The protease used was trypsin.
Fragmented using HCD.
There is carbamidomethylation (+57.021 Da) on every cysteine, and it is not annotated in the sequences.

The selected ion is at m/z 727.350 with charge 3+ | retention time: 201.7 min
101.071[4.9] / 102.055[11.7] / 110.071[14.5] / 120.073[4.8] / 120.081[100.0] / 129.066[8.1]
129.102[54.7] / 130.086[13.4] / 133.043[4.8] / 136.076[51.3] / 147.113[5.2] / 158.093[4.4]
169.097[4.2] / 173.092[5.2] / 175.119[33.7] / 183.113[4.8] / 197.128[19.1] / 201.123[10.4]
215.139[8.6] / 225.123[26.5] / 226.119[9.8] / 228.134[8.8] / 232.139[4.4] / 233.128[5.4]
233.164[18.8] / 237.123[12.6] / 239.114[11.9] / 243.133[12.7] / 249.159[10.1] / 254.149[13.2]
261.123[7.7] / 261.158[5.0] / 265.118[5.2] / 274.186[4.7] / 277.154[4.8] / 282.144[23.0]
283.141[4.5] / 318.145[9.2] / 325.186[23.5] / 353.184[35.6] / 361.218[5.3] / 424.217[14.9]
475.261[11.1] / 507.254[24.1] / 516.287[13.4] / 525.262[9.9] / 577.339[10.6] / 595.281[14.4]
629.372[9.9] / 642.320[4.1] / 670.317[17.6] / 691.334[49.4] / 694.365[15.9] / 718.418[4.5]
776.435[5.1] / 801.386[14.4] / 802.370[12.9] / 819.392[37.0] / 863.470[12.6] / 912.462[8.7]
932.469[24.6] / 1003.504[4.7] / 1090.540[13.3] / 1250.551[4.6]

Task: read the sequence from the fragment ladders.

Precursor neutral mass is 2179.028 Da (m/z 727.350, charge state 3+).

Stepping through the y ions from the C-terminus, beginning from water plus a proton (19.018):
y1 175.119: +156.101 = R
y2 274.186: +99.067 = V
y3 361.218: +87.032 = S
y4 475.261: +114.043 = N
y6 691.334: +216.073 = a mass that would fit D + T, or E + S
y7 819.392: +128.058 = Q
y8 932.469: +113.077 = L/I
y9 1003.504: +71.035 = A
y10 1090.540: +87.036 = S
Step from the last y ion to MH+: 1089.50 = an unresolved gap

The b ladder begins at 1.007 (a proton) and is read from the N-terminus:
b? 225.123: +224.116 = an unresolved gap
b? 282.144: +57.021 = G
b? 353.184: +71.040 = A
b? 424.217: +71.033 = A
b? 525.262: +101.045 = T

From b 525.262, y 1090.540 and the neutral mass: 565.24 = an unresolved gap

These singly charged ions give only part of the sequence: [gap 224.116]GAAT[gap 565.24]SALQ[gap 216.073]NSVR. Leu and Ile weigh the same, so both are written L.

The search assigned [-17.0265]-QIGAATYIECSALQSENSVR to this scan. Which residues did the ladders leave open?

224.116 = [-17.0265]-QI (calculated 224.116)
565.24 = YIEC[+57.0215] (calculated 565.221)
216.073 = SE (calculated 216.075)
Calculated mass 2179.022 Da; observed 2179.028 Da.

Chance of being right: 99%
Fragment annotation: 136.076 (Imm-Y) | 691.334 (y6) | 819.392 (y7) | 353.184 (b4) | 175.119 (y1) | 225.123 (b2) | 932.469 (y8) | 507.254 (b6-H2O) | 325.186 (a4) | 282.144 (b3) | 197.128 (a2) | 670.317 (b7-H2O) | 424.217 (b5) | 801.386 (y7-H2O) | 1090.540 (y10) | 254.149 (a3) | 802.370 (y7-NH3) | 243.133 (internal IE) | 102.055 (Imm-E) | 475.261 (y4) | 249.159 (internal YI-CO) | 525.262 (b6) | 215.139 (internal IE-CO) | 129.066 (internal GA) | 361.218 (y3) | 265.118 (b3-NH3) | 173.092 (internal AT) | 101.071 (Imm-Q) | 133.043 (Imm-C(cam)) | 277.154 (internal YI) | 1003.504 (y9) | 274.186 (y2) | 158.093 (y1-NH3)